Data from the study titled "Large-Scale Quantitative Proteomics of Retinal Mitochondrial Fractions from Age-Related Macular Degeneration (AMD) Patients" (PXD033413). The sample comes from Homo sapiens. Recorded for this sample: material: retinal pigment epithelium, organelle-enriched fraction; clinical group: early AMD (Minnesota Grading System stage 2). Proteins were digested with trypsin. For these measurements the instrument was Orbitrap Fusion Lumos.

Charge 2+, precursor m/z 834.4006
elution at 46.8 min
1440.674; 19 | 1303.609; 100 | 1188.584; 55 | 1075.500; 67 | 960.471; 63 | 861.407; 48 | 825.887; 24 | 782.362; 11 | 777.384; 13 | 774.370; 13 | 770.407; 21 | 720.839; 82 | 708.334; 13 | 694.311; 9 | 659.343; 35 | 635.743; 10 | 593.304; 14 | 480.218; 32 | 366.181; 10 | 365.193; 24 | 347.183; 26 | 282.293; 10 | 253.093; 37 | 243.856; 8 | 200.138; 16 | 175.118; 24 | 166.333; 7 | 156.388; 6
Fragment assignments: 175.118 y1 +R, 659.343 y5, 774.370 y6 +D, 861.407 y7 +S, 960.471 y8 +V, 1075.500 y9 +D, 1188.584 y10 +L, 1303.609 y11 +D, 1440.674 y12 +H, 720.839 y12++, 777.384 y13++ +L, 365.193 b3 +NLH, 480.218 b4 +D, 593.304 b5 +L, 708.334 b6 +D, 347.183 b3-H2O, 200.138 a2, 825.887 parent-NH3++, 253.093 internal HD
What it could be: {"NLHDLDVSDNQLER": "99%"}
Elemental formula: C68H110N22O27
Precursor mass error: -2.7 ppm
Matched intensity: 88%
Cleavages seen: 10 of 13
Protein: Vasorin (VASN, Q6EMK4)
Position in protein: 217-230